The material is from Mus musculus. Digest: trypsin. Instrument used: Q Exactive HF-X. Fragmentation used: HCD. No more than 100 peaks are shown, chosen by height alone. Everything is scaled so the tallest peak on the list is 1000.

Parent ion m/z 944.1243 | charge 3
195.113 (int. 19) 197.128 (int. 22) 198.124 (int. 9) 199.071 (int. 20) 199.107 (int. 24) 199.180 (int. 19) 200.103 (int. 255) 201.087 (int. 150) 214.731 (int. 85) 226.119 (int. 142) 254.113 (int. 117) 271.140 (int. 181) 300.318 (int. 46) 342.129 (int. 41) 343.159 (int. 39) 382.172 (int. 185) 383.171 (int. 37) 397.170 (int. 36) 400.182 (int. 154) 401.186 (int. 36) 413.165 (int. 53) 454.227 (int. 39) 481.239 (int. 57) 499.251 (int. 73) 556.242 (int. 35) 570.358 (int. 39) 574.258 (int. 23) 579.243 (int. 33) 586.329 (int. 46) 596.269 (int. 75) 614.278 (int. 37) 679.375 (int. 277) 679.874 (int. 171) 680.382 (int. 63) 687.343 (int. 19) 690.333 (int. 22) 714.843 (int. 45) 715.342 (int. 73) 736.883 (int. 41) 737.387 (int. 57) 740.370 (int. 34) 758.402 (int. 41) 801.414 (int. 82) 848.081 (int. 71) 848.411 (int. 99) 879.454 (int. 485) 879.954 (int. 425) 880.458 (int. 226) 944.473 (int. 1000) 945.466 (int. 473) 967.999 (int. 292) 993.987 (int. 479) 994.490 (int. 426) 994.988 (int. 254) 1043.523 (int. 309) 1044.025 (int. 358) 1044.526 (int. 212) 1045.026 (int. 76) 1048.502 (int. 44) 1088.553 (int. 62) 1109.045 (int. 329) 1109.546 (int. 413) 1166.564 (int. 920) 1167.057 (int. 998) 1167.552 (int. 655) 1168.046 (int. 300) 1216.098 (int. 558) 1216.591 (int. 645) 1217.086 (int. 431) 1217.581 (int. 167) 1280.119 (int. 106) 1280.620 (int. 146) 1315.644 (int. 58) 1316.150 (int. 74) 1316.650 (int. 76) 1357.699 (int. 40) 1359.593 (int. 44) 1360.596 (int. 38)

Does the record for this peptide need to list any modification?
None to report.

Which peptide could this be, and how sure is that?
EAAQVDMVNDGVEDLRGKYGTMIYR
Match probability: 99%

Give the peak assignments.
1167.057 is y20 2+ iso1 | 1166.564 is y20 2+ | 1167.552 is y20 2+ iso2 | 1216.591 is y21 2+ iso1 | 1216.098 is y21 2+ | 879.454 is y15 2+ | 993.987 is y17 2+ | 1217.086 is y21 2+ iso2 | 994.490 is y17 2+ iso1 | 879.954 is y15 2+ iso1 | 1109.546 is y19 2+ iso1 | 1044.025 is y18 2+ iso1 | 1109.045 is y19 2+ | 1043.523 is y18 2+ | 1168.046 is y20 2+ iso3 | 679.375 is y11 2+ | 200.103 is AQ internal | 994.988 is y17 2+ iso2 | 880.458 is y15 2+ iso2 | 1044.526 is y18 2+ iso2 | 382.172 is b4-H2O | 271.140 is AAQ internal | 679.874 is y11 2+ iso1 | 1217.581 is y21 2+ iso3 | 400.182 is b4 | 201.087 is b2 | 1280.620 is y22 2+ iso1 | 254.113 is b3-H2O | 1280.119 is y22 2+ | 801.414 is y13 2+ | 1045.026 is y18 2+ iso3 | 1316.650 is y23 2+ iso2 | 596.269 is b6-H2O | 1316.150 is y23 2+ iso1 | 499.251 is b5 | 680.382 is y11 2+ iso2 | 1088.553 is y9 | 1315.644 is y23 2+ | 737.387 is y12 2+ iso1 | 481.239 is b5-H2O | 736.883 is y12 2+ | 343.159 is QVD internal | 383.171 is b4-H2O iso1 | 614.278 is b6 | 401.186 is b4 iso1 | 740.370 is y6